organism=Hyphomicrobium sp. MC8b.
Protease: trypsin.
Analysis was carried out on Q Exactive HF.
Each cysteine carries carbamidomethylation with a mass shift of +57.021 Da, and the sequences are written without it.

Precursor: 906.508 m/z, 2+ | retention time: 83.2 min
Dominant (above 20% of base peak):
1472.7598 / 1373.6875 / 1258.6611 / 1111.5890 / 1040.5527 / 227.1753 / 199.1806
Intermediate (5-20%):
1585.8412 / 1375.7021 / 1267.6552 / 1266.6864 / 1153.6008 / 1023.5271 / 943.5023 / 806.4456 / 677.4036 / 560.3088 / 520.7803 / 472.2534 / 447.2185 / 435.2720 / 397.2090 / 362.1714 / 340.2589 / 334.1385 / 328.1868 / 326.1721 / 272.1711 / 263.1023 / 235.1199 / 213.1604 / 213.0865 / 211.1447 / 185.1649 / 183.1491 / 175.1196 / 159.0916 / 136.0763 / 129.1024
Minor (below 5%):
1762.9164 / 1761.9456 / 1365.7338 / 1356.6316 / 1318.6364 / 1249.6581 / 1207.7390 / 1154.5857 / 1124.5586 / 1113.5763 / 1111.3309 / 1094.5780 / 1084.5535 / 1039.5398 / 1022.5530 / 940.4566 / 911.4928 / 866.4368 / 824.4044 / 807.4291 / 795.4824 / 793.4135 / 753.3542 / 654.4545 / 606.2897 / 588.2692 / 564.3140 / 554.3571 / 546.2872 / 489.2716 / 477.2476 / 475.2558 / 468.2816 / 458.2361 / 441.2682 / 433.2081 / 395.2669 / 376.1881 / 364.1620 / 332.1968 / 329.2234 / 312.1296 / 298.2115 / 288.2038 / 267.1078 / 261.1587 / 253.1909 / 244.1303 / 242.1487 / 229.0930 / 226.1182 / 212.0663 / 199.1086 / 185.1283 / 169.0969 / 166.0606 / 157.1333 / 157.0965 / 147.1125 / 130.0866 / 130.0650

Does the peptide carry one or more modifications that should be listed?
None to report.

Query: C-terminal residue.
R = arginine.

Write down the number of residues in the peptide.
Residue count: 15.

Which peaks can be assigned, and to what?
int. AP (169.10) | y1+ (175.12) | int. IV-CO (185.16) | a2+ (199.18) | int. IV (213.16) | b2+ (227.18) | int. PH (235.12) | int. FL (261.16) | int. DF (263.10) | int. HE (267.11) | y2+ (288.20) | int. IVD (328.19) | int. DFA (334.14) | b3+ (340.26) | int. VDF (362.17) | int. PHE (364.16) | int. VDFA (433.21) | y3+ (435.27) | int. LIVD (441.27) | y7++ (472.25) | int. IVDF (475.26) | int. PHEL (477.25) | y8++ (520.78) | b5+ (554.36) | y4+ (564.31) | int. PHELE (606.29) | y5+ (677.40) | int. PHELEF (753.35) | y13++ (793.41) | y6+ (806.45) | y7+ (943.50) | y8-H2O+ (1022.55) | y8-NH3+ (1023.53) | y8+ (1040.55) | y9-NH3+ (1094.58) | y9+ (1111.59) | y10+ (1258.66) | y11+ (1373.69) | y12+ (1472.76) | y13+ (1585.84)

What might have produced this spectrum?
LLIVDFAPHELEFLR
Reliability: secure, 99%

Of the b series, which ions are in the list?
b2, b3 and b5.